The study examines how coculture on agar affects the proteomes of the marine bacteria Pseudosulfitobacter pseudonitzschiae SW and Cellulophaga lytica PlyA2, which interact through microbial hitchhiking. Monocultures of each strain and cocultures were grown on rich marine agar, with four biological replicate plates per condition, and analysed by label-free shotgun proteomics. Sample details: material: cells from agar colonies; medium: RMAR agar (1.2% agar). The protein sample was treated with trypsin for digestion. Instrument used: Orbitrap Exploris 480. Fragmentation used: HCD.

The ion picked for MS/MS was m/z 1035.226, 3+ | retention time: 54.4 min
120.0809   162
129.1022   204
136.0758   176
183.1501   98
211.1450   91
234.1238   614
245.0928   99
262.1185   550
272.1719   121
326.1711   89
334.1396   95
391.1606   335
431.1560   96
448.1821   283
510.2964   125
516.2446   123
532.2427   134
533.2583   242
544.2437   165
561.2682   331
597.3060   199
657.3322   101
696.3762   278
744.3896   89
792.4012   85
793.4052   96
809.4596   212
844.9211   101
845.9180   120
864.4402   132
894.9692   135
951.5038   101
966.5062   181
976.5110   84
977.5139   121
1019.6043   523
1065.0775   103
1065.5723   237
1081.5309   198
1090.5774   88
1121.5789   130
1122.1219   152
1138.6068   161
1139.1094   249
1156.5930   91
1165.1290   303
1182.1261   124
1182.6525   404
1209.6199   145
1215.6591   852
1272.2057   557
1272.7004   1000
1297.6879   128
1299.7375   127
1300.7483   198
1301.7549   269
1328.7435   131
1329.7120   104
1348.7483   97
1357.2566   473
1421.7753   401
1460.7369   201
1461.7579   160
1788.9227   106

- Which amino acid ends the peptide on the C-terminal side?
  Arginine, R.

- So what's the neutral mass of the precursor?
  3102.656 Da, i.e. (m/z − 1.00728) × 3.

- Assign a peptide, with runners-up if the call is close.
    NFEGLITSLNLIAEKYDYPIIVSTHPR	99%

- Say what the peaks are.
  120.0809 -> imm. F, 136.0758 -> imm. Y, 183.1501 -> PI-28 internal, 211.1450 -> PI internal, 234.1238 -> a2, 245.0928 -> b2-17, 262.1185 -> b2, 272.1719 -> y2, 334.1396 -> FEG internal, 391.1606 -> b3, 431.1560 -> b4-17, 448.1821 -> b4, 510.2964 -> y9(2+), 544.2437 -> b5-17, 561.2682 -> b5, 597.3060 -> y5, 657.3322 -> b6-17, 696.3762 -> y6, 809.4596 -> y7, 894.9692 -> y15(2+), 951.5038 -> y16(2+), 1019.6043 -> y9, 1065.0775 -> y18(2+), 1065.5723 -> y18(2+)+i, 1139.1094 -> b20-18(2+), 1165.1290 -> y20(2+), 1182.6525 -> y10, 1215.6591 -> y21(2+), 1272.2057 -> y22(2+), 1272.7004 -> y22(2+)+i, 1297.6879 -> y11, 1328.7435 -> y23(2+), 1348.7483 -> y24-17(2+), 1357.2566 -> y24(2+), 1421.7753 -> y25(2+), 1460.7369 -> y12, 1788.9227 -> y15

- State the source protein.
  UDP-N-acetylglucosamine 2-epimerase (Celly_2636, F0R9V8, Cellulophaga lytica), residues 217 to 243.

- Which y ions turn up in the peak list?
  y2, y5, y6, y7, y9, y10, y11, y12, y15, y16, y18, y20, y21, y22, y23, y24 and y25.

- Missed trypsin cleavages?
  Cleavage did not occur after K15; the total is 1.

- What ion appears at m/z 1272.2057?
  The ion at m/z 1272.2057 is y22(2+), corresponding to the last 22 residues (ITSLNLIAEKYDYPIIVSTHPR), charge 2+.